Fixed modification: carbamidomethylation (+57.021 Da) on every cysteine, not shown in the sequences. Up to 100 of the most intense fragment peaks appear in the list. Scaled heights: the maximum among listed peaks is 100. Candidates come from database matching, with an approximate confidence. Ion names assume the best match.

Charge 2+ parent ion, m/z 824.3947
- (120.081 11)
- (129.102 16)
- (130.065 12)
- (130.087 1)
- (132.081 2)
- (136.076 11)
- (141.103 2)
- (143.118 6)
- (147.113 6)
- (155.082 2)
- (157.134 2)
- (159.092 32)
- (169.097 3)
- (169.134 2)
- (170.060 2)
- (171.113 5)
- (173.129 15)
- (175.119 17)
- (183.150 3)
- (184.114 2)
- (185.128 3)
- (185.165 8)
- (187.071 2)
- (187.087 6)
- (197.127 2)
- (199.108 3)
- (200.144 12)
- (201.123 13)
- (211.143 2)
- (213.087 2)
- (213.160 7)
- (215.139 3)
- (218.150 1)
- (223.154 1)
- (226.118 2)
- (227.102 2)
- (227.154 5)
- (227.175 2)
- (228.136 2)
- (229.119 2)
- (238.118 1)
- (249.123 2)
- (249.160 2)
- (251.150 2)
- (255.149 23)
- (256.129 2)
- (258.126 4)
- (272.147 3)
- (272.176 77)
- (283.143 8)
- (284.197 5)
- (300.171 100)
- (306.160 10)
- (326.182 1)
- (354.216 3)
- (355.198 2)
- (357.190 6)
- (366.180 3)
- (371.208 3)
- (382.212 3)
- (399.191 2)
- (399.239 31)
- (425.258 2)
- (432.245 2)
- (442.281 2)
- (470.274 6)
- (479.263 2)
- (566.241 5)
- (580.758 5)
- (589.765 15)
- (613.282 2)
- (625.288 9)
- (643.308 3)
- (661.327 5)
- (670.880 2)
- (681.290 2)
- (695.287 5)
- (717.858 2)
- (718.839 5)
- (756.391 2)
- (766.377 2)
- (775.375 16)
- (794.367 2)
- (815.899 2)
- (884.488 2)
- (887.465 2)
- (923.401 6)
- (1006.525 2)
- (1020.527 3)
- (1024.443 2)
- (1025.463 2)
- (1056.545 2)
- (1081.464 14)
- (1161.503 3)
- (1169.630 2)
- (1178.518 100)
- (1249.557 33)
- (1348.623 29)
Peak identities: 175.119 -> y1 | 306.160 -> y2 | 566.241 -> y4 | 695.287 -> y5 | 923.401 -> y7 | 1024.443 -> y8 | 1081.464 -> y9 | 1178.518 -> y10 | 589.765 -> y10^2 | 1249.557 -> y11 | 625.288 -> y11^2 | 1348.623 -> y12 | 300.171 -> b2 | 399.239 -> b3 | 470.274 -> b4 | 580.758 -> y10-H2O^2 | 272.176 -> a2 | 442.281 -> a4 | 141.103 -> internal AP-CO | 143.118 -> internal VA-CO | 155.082 -> internal PG | 169.097 -> internal AP | 171.113 -> internal VA | 173.129 -> internal TV-CO | 185.165 -> internal LV-CO | 201.123 -> internal TV | 213.160 -> internal LV | 226.118 -> internal APG | 229.119 -> internal VE | 238.118 -> internal PGT-H2O | 256.129 -> internal PGT | 284.197 -> internal LVA | 355.198 -> internal PGTV | 613.282 -> internal PGTVEE | 159.092 -> imm. W
Putative IDs:
1. WLVAPGTVEEMEMR [secure]
Formula: C72H114N18O22S2
Monoisotopic mass: 1646.7796 Da
Mass error: -2.9 ppm
Backbone bonds with an ion: 10 of 13
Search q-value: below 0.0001
Protein's organism: Myxococcus xanthus
Neutral mass: 1646.775 Da
Order not fixed by the main ion series: W1-L2, V8-E9, M11-E12

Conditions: In terms of species, the sample is from Myxococcus xanthus DK 1622. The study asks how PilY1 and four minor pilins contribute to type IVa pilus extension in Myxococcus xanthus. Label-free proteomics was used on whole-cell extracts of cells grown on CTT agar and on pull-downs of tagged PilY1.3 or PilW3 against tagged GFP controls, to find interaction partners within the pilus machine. Sample conditions: strain: DK1622 derivative. Protease for the digest: trypsin. Source instrument: Q Exactive.